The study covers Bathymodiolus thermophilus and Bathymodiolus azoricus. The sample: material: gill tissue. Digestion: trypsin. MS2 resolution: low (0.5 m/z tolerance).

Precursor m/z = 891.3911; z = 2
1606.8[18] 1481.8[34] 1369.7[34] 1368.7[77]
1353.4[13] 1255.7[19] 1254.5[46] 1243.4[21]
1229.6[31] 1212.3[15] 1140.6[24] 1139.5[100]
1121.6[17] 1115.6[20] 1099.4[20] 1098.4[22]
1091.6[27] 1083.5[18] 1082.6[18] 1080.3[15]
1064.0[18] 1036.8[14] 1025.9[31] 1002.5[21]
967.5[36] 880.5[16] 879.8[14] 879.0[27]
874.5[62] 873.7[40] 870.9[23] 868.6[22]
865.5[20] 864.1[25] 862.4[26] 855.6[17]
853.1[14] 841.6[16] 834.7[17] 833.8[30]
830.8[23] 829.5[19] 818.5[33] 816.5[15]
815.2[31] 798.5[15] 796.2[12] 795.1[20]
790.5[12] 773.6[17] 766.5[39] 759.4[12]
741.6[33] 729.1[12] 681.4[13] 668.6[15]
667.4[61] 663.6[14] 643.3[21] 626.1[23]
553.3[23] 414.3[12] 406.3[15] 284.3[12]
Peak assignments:
mz,ion
406.3,y4
553.3,y5
667.4,y6
766.5,y7
880.5,y8
967.5,y9
1082.6,y10
1139.5,y11
1254.5,y12
1368.7,y13
1481.8,y14
741.6,y14++
414.3,b3
643.3,b5
815.2,b7
1115.6,b10
1229.6,b11
1121.6,y11-H2O
284.3,b2-NH3
798.5,y15++ or b7-NH3
668.6,y6 isotope
1140.6,y11 isotope
1255.7,y12 isotope
1369.7,y13 isotope
Best hit: WNINDGDSNVNFDGSK (confidence 99%)
Molecular formula: C75H108N22O29
Precursor error: +1.3 ppm
Explained intensity: 47%
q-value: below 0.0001